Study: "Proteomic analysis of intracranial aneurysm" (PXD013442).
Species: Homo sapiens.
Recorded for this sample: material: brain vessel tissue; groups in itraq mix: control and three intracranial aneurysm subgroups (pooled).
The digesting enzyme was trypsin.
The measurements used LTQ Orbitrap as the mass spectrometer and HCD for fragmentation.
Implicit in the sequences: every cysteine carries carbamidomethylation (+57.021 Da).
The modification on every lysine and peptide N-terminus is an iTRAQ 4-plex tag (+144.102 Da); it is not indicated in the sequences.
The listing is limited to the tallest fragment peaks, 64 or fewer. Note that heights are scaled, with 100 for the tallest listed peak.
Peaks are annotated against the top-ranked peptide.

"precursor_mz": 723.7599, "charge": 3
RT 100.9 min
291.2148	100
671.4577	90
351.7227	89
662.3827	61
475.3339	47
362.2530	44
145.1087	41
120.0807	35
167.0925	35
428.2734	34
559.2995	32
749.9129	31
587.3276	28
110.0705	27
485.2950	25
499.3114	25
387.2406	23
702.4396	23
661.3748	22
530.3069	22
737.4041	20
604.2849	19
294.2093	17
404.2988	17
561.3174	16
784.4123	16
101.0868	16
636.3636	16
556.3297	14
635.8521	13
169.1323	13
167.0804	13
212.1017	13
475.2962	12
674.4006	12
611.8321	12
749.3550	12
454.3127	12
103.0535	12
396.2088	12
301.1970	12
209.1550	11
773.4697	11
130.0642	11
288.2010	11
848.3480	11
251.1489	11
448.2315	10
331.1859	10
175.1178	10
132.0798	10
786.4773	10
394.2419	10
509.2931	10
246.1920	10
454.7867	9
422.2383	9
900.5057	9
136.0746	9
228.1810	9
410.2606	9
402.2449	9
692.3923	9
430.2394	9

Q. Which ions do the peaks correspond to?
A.
145.1087	tag ion
291.2148	y1
331.1859	b1
362.2530	y2
475.3339	y3
530.3069	b6 2+
559.2995	b3
587.3276	b7 2+
635.8521	b8 2+
671.4577	y5
692.3923	b9 2+
749.9129	b10 2+
786.4773	y6

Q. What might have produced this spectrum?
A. WLDLKDNPLDPVLAK
Confidence: 0.99